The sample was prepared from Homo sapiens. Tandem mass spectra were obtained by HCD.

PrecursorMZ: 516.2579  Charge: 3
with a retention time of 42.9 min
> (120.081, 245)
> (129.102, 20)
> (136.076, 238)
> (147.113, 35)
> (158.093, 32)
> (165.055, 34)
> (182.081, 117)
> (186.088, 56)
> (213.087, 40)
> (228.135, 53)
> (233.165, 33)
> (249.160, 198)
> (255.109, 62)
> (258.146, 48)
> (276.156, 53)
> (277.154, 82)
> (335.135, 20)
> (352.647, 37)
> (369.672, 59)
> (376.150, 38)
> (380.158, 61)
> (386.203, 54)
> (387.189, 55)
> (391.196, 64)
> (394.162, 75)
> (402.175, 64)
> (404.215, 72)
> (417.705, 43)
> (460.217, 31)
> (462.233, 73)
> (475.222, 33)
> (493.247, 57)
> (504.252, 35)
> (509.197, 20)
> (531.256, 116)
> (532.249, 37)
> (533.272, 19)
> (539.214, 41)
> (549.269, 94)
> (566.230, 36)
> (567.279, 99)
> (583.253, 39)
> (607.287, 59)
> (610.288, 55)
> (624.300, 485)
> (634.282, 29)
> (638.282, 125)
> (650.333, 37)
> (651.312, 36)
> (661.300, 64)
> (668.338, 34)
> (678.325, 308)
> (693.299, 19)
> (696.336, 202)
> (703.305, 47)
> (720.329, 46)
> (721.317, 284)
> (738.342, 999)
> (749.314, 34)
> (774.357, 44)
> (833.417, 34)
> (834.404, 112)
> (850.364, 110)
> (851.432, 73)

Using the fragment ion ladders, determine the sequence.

Neutral mass 1545.752 Da (precursor m/z 516.2579, 3+).

The y ladder begins at 19.018 (water plus a proton) and is read from the C-terminus:
y1 147.113: +128.095 = K
y2 276.156: +129.043 = E
y3 404.215: +128.059 = Q
y4 567.279: +163.064 = Y
y5 624.300: +57.021 = G
y6 738.342: +114.042 = N
y7 851.432: +113.090 = L/I
Last y ion to whole peptide (MH+): 695.33 = an open gap

Starting from a proton (1.007), the b series reads from the N-terminus:
b2 277.154: +276.147 = a gap, perhaps L/I + Y
b3 391.196: +114.042 = N
b4 462.233: +71.037 = A
b5 549.269: +87.036 = S
b6 696.336: +147.067 = F

Combined: (276.147 Da)NASFLNGYQEK. These steps give only the mass of each gap. Leu and Ile weigh the same, so both are written L.

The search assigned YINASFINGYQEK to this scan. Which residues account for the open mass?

276.147 Da is YI, whose residues add up to 276.147.
Whole peptide: calculated 1545.746 Da, measured 1545.752.

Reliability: 99%
Labelled peaks:
y1 +K	147.11
y2 +E	276.16
y3 +Q	404.22
y4 +Y	567.28
y5 +G	624.30
y6 +N	738.34
y6 2+	369.67
y7 +I	851.43
b2 +YI	277.15
b3 +N	391.20
b4 +A	462.23
b5 +S	549.27
b6 +F	696.34
y1-H2O	129.10
y2-H2O	258.15
y3-H2O	386.20
y3-NH3	387.19
y6-H2O	720.33
y6-NH3	721.32
y7-H2O	833.42
y7-NH3	834.40
y7-NH3 2+	417.71
b5-H2O	531.26
b6-H2O	678.33
a2	249.16
a6	668.34
internal NA-CO	158.09
internal NA	186.09
internal IN	228.14
internal NGY	335.14
Imm-F	120.08
Imm-Y	136.08